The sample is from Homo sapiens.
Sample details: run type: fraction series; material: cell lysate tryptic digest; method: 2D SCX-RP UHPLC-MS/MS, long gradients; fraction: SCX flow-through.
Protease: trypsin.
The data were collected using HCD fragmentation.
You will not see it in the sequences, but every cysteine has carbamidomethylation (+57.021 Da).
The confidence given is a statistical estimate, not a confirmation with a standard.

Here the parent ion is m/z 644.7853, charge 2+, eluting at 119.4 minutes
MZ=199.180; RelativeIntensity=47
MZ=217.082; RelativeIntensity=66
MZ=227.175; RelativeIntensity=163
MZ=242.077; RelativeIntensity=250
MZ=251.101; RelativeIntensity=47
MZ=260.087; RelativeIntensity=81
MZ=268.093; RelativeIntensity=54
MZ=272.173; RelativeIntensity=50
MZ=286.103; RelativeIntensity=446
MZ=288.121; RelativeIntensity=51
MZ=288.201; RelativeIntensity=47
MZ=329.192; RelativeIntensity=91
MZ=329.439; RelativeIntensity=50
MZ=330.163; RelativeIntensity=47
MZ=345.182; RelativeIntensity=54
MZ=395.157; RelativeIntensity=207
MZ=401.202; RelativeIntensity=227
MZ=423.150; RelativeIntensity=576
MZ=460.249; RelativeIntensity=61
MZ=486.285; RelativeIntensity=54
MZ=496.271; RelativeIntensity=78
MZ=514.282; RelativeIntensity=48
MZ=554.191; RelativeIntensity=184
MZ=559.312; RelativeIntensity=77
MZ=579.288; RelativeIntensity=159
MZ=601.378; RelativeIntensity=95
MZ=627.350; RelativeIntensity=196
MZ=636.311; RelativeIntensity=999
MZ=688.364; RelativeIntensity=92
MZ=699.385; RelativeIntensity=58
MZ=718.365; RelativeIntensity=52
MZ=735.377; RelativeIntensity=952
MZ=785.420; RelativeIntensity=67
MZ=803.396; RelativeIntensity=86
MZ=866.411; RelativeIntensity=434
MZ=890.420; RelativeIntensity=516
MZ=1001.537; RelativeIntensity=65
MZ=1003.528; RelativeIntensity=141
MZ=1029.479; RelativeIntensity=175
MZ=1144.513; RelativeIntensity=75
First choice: (+43.01)-TDYMVGSYGPR
Estimated confidence: 99%
Runners-up: none
Share of listed intensity explained: 59%
Cleavages seen: 8 of 10
Protein match: Rho GDP-dissociation inhibitor 1 (ARHGDIA, P52565)
Protein positions: 142-152
Protein's organism: Homo sapiens
Precursor neutral mass: 1287.556 Da
Annotation: y2 +PR (272.173), y3 +G (329.192), y5 +SY (579.288), y6 +G (636.311), y7 +V (735.377), y8 +M (866.411), y9 +Y (1029.479), y10 +D (1144.513), b2 +(+43.01)-TD (260.087), b3 +Y (423.150), b4 +M (554.191), b2-H2O (242.077), a3 (395.157), int. SY (251.101)